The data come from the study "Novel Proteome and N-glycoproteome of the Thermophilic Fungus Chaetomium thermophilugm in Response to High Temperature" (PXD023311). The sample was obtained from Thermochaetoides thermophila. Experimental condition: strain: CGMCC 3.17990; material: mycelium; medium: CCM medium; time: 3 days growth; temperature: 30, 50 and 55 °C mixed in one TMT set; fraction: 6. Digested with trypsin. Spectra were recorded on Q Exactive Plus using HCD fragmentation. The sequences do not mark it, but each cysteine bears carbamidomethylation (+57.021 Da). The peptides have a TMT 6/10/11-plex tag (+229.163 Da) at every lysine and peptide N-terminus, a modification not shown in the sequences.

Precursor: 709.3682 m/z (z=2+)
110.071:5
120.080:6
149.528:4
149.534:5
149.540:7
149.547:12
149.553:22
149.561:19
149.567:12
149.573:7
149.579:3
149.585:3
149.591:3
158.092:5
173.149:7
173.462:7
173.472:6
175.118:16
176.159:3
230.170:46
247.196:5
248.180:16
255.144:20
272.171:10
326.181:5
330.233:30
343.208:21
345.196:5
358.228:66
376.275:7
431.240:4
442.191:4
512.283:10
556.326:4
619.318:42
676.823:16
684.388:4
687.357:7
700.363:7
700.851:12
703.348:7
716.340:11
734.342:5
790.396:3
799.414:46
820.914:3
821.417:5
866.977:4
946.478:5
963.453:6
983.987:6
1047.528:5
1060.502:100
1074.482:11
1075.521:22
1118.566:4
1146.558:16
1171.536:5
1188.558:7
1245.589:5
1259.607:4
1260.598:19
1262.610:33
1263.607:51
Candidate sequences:
  QPTQDFEAPR [99%]
Modified residues: only the fixed ones; Chemical formula: C59[13C]4H97N16[15N]O20; Calculated monoisotopic mass: 1416.7200 Da; Cleavages seen: 9 of 9; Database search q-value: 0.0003; Residues whose order the peaks leave open: none
Annotated peaks:
175.118  y(1)
272.171  y(2)
343.208  y(3)
619.318  y(5)
734.342  y(6)
963.453  y(8)
1060.502  y(9)
358.228  b(1)
556.326  b(3)
684.388  b(4)
799.414  b(5)
946.478  b(6)
1075.521  b(7)
1146.558  b(8)
158.092  y(1)-NH3
255.144  y(2)-NH3
326.181  y(3)-NH3
716.340  y(6)-H2O
330.233  a(1)
1047.528  a(7)
1118.566  a(8)
700.363  p-H2O++
700.851  p-NH3++
442.191  int PTQD
120.080  immonium F
230.170  cleaved tag